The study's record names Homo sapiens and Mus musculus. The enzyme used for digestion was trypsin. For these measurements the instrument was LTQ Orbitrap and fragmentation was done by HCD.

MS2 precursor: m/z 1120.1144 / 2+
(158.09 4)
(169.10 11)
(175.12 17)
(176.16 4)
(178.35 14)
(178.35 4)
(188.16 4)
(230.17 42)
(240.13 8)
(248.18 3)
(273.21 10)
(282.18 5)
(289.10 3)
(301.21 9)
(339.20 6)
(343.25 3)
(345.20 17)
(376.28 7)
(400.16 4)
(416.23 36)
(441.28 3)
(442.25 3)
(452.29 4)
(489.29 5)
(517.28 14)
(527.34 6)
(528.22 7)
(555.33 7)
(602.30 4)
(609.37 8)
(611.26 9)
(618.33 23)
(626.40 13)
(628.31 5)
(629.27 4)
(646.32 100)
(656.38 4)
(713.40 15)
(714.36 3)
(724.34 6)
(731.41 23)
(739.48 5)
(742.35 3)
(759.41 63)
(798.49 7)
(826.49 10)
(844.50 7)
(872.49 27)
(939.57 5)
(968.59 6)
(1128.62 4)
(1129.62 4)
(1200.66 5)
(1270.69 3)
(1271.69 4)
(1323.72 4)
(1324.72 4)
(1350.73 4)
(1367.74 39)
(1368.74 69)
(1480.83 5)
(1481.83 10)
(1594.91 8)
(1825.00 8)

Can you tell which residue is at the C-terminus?
The residue is arginine (R).

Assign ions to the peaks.
158.09 is y1-NH3 | 169.10 is internal-PA | 175.12 is y1 | 230.17 is tag ion | 240.13 is internal-PAA | 273.21 is a1 | 282.18 is internal-IPA | 289.10 is internal-AC[+57.0215]G | 301.21 is b1 | 339.20 is internal-PALG | 400.16 is internal-PAAC[+57.0215] | 416.23 is b2 | 441.28 is y4-NH3 | 452.29 is internal-PALGL | 489.29 is a3 | 517.28 is b3 | 528.22 is internal-PAAC[+57.0215]GA | 609.37 is y6-NH3 | 618.33 is a4 | 626.40 is y6 | 628.31 is b4-H2O | 646.32 is b4 | 731.41 is a5 | 739.48 is y7 | 759.41 is b5 | 844.50 is a6 | 872.49 is b6 | 968.59 is y10 | 1128.62 is y11 | 1129.62 is y11+i | 1270.69 is y13 | 1271.69 is y13+i | 1350.73 is y14-NH3 | 1367.74 is y14 | 1480.83 is y15

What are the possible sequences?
{"[+229.1629]-ADTELIPAAC[+57.0215]GATLPALGLR": "99%"}

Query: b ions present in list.
b1, b2, b3, b4, b5 and b6.